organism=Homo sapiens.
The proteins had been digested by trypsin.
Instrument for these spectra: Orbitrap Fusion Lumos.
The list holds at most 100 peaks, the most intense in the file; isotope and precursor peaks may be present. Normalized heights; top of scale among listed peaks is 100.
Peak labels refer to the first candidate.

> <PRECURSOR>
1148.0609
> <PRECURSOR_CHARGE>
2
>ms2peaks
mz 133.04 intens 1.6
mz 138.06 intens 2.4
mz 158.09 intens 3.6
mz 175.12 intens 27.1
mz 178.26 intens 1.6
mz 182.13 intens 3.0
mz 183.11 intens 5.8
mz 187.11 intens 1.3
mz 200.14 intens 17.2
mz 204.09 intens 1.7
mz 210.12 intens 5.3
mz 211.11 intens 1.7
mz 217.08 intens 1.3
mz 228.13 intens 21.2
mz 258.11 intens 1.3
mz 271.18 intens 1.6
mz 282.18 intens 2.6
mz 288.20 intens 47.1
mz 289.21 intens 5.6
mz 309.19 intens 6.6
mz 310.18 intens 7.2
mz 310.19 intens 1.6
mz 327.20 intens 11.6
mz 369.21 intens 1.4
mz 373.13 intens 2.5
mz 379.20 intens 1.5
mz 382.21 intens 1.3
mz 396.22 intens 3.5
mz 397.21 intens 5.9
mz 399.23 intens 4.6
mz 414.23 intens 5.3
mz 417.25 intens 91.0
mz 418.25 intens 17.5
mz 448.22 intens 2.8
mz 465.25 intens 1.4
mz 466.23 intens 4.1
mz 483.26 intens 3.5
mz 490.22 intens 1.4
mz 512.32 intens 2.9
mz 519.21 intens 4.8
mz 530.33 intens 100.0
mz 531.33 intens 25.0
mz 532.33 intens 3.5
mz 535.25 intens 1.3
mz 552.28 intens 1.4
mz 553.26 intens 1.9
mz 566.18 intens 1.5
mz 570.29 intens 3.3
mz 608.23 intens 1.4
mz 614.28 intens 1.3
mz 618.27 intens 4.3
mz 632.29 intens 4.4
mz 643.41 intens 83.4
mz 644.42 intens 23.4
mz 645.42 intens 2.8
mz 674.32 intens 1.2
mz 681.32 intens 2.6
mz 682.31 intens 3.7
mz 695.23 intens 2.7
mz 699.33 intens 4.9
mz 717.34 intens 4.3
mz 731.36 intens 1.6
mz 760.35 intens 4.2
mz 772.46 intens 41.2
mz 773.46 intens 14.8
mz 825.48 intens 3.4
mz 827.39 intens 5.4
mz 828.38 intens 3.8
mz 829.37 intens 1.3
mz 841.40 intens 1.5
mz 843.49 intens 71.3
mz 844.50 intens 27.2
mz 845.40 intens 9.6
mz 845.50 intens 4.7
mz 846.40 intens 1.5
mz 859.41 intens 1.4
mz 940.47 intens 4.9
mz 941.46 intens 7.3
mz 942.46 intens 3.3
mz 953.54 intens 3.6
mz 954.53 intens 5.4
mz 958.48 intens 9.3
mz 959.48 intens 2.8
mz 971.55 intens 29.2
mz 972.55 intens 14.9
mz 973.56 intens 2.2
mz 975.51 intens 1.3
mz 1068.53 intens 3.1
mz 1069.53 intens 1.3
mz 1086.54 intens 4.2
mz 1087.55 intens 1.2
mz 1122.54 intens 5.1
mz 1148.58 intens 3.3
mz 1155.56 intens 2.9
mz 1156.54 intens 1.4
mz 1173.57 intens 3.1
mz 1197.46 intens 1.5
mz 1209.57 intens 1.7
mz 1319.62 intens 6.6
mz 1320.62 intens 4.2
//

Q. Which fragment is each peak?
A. y1 +R (175.12), y2 +L (288.20), y3 +E (417.25), y4 +I (530.33), y5 +I (643.41), y6 +E (772.46), y7 +A (843.49), y8 +Q (971.55), y9 +C[+47.9847] (1122.54), y10 +S (1209.57), b2 +QV (228.13), b3 +V (327.20), b4 +S (414.23), b7 +SSE (717.34), b8 +Q (845.40), b9 +L (958.48), b10 +Q (1086.54), b11 +S (1173.57), y1-NH3 (158.09), y2-NH3 (271.18), y3-H2O (399.23), y4-H2O (512.32), y7-H2O (825.48), y8-H2O (953.54), y8-NH3 (954.53), y11-H2O (1319.62), b2-H2O (210.12), b2-NH3 (211.11), b3-H2O (309.19), b3-NH3 (310.18), b4-H2O (396.22), b4-NH3 (397.21), b5-H2O (483.26), b6-H2O (570.29), b7-H2O (699.33), b8-H2O (827.39), b8-NH3 (828.38), b9-H2O (940.47), b10-H2O (1068.53), b11-H2O (1155.56), b11-NH3 (1156.54), a2 (200.14), internal VS (187.11), internal SE (217.08), internal EQ (258.11), y2 13C (289.21), b3-H2O 13C (310.19), y3 13C (418.25), y4 13C (531.33), y4 13C2 (532.33), y5 13C (644.42), y5 13C2 (645.42), y6 13C (773.46), y7 13C (844.50), y7 13C2 (845.50), b8 13C (846.40), b9 13C (959.48), y8 13C (972.55), y8 13C2 (973.56), b10-H2O 13C (1069.53), b10 13C (1087.55), y11-H2O 13C (1320.62)

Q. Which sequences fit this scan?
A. QVVSSSEQLQSC[+47.9847]QAEIIELR (probable)

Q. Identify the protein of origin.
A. Keratin, type I cuticular Ha4 (KRT34, O76011), residues 257 to 276 (shared; other genes: 1).